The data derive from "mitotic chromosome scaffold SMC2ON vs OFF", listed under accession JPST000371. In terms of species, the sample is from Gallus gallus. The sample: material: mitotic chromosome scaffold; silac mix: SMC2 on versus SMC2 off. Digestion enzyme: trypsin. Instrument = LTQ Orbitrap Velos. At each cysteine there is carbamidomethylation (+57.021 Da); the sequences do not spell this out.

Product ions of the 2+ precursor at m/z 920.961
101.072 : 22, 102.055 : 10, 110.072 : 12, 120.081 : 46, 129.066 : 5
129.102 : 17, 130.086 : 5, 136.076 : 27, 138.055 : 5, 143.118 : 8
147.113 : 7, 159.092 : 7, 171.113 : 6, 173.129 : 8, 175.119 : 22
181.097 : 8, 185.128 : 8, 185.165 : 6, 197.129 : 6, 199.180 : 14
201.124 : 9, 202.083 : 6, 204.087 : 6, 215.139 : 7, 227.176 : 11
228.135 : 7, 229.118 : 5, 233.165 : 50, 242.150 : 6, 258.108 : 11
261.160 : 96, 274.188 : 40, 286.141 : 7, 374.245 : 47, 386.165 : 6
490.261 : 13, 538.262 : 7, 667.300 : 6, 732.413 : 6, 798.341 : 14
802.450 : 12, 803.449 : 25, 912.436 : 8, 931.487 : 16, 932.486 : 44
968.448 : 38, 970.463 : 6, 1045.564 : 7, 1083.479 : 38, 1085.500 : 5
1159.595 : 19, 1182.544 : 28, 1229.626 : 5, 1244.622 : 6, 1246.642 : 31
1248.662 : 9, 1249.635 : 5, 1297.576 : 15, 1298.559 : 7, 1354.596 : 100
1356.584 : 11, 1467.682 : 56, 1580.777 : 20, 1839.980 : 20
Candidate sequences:
  FIILGDVDGLMEEFSR - 99%
Modifications: none
Calculated monoisotopic mass: 1839.9077 Da
Matched intensity: 56%
Protein: Nuclear pore complex protein (NUP107, A0A8V0YN32)
Species: Gallus gallus
Fragment assignments: 102.055 = imm(E); 120.081 = imm(F); 143.118 = internal-LG-CO; 171.113 = internal-LG; 175.119 = y1; 199.180 = internal-II-CO; 227.176 = internal-II; 233.165 = a2; 261.160 = b2; 286.141 = internal-LGD; 374.245 = b3; 538.262 = y4; 667.300 = y5; 798.341 = y6; 968.448 = y8; 1083.479 = y9; 1182.544 = y10; 1297.576 = y11; 1354.596 = y12; 1467.682 = y13; 1580.777 = y14